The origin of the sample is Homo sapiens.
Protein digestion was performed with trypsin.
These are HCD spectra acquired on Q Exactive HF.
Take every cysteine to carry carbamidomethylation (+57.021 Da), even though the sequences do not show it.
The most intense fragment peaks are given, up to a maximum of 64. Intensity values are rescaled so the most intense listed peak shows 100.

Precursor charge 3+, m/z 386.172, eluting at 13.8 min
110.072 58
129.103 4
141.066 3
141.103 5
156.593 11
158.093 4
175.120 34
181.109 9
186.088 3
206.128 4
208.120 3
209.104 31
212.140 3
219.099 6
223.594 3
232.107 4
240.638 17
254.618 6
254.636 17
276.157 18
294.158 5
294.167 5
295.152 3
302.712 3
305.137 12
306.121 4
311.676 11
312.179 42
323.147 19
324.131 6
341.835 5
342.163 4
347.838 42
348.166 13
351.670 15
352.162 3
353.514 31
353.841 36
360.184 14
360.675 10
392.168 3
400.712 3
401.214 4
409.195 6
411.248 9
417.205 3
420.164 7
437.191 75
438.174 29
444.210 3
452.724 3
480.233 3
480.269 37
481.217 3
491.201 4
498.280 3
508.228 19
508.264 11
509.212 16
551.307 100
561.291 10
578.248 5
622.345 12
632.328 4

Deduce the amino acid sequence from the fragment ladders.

Precursor at m/z 386.172 and 3+, hence neutral mass 1155.494 Da.

From the C-terminus, the y series, with water plus one proton (19.018) as its origin:
y1 175.120: +156.102 = R
y2 312.179: +137.059 = H
y3 411.248: +99.069 = V
y4 578.248: +167.000 = S(+79.97)
MH+ - last y ion: 578.25 = an unresolved gap

b ladder, starting at 1.007 for a proton, read from the N-terminus:
b2 209.104: +208.097 = a gap consistent with A + H
b3 323.147: +114.043 = N
b4 437.191: +114.044 = N
b5 508.228: +71.037 = A

Given the precursor mass, the b ion at 508.228 and the y ion at 578.248 break bonds that are 71.03 apart: A

Combined: (208.097 Da)NNAAS(+79.97)VHR. These steps give only the mass of each gap.

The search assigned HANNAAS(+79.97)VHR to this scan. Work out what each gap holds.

- HA: calculated 208.096, observed 208.097
Total: 1155.493 Da calculated, 1155.494 Da from the precursor.

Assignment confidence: near certain, 99%
Peaks accounted for:
ion	m/z
imm(H)	110.07
y2++	156.59
y1-NH3	158.09
y1	175.12
a2	181.11
int(AN)	186.09
y3++	206.13
b2	209.10
b4++	219.10
y4-H3PO4++	240.64
b5++	254.62
y5-H3PO4++	276.16
y2-H2O	294.17
a3	295.15
b3-H2O	305.14
b3-NH3	306.12
y6-H3PO4++	311.68
y2	312.18
b3	323.15
prec-H3PO4+++	353.51
a4	409.20
y3	411.25
b4-NH3	420.16
b4	437.19
a5	480.23
y4-H3PO4	480.27
b5-NH3	491.20
b5	508.23
y5-H3PO4	551.31
y4	578.25
y6-H3PO4	622.35